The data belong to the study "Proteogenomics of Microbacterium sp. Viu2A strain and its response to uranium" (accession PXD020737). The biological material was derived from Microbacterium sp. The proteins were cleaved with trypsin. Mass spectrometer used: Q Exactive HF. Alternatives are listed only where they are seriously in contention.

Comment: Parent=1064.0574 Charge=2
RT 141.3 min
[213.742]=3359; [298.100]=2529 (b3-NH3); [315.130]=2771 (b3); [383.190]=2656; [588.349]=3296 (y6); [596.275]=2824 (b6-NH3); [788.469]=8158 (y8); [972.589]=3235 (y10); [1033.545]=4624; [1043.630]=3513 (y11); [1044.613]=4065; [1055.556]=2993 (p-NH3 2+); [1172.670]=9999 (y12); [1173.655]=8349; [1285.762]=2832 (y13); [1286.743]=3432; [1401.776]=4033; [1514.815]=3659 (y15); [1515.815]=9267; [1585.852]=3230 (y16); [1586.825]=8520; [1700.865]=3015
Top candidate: QADLNANDIEAAISIIAGTAR
Conf.: fairly high
Other contenders: -
Modified residues: none | Precursor error: +1.6 ppm | Bond coverage: 9 of 20 | Order not shown by the fragments: Q1-D3, L4-N5, N7-D8, A12-I13, S14-I15, I16-R21